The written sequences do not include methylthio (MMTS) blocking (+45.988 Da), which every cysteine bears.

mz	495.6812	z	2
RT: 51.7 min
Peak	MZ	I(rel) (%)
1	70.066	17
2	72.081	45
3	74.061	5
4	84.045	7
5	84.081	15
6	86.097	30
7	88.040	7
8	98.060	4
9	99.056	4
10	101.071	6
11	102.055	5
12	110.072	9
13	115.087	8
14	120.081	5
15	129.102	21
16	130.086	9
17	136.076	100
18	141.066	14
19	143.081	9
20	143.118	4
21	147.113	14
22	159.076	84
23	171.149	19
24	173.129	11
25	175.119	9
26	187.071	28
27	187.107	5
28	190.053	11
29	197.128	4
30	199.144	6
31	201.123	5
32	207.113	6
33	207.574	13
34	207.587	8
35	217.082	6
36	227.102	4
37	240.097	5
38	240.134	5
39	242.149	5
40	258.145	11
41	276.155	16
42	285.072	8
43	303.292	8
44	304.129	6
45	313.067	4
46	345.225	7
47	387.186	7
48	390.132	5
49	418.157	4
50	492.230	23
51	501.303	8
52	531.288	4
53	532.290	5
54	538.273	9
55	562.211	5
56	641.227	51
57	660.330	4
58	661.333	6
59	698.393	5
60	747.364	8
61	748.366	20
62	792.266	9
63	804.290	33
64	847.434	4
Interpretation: DAYCSEEK [high]
PTMs: only the fixed ones | Theoretical neutral mass: 989.3470 Da | Error: +0.8 ppm | Bond coverage: 5 of 7 | Source protein: Microtubule-associated protein 1B (Map1b, P14873) | Location: 1221-1228 | Measured neutral mass: 989.348 Da
Fragment assignments: 84.045 = E-H2O immonium, 84.081 = K-NH3 immonium, 88.040 = a1, 102.055 = E immonium, 129.102 = y1-H2O, 130.086 = y1-NH3, 136.076 = Y immonium, 147.113 = y1, 159.076 = a2, 187.071 = b2, 217.082 = internal SE, 258.145 = y2-H2O, 276.155 = y2, 285.072 = internal YC-CO, 313.067 = internal YC, 387.186 = y3-H2O, 492.230 = y4, 641.227 = y5, 804.290 = y6

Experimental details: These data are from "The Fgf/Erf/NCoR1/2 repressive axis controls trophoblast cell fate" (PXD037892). The specimen is from Mus musculus. Sample details: strain: TSGFP trophoblast stem cell line; material: trophoblast stem cells; genotype: Tbl1x-3xFlag overexpression; treatment: PD0325901; dose: 3 µM; extract: anti-FLAG co-immunoprecipitation of nuclear extract, on-bead digest; method: Q Exactive HF. Cleaved with trypsin. Ion dissociation was performed by HCD.